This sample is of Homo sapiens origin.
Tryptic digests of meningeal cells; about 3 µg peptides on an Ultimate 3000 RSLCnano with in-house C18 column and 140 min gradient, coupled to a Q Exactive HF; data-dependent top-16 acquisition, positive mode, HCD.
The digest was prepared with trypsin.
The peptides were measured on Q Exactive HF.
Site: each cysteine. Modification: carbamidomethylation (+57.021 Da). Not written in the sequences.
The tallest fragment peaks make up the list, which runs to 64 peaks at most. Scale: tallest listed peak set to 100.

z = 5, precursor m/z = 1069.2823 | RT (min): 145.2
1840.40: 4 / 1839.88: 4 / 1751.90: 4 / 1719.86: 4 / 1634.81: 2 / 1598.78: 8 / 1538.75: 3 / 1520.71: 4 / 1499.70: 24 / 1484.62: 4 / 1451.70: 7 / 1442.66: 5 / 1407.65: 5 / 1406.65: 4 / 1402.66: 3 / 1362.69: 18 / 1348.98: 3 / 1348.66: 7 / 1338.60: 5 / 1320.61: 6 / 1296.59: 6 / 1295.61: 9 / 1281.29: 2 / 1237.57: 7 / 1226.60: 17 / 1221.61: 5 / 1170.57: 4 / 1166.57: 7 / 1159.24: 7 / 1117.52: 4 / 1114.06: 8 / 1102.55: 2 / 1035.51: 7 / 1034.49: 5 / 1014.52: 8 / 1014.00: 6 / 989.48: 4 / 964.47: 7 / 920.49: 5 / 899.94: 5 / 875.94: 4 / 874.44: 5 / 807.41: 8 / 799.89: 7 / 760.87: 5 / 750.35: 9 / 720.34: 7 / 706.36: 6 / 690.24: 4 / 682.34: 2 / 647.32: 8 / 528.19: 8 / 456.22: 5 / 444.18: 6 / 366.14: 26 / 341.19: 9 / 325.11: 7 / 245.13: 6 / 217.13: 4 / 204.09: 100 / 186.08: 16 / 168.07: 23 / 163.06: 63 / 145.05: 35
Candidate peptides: unidentified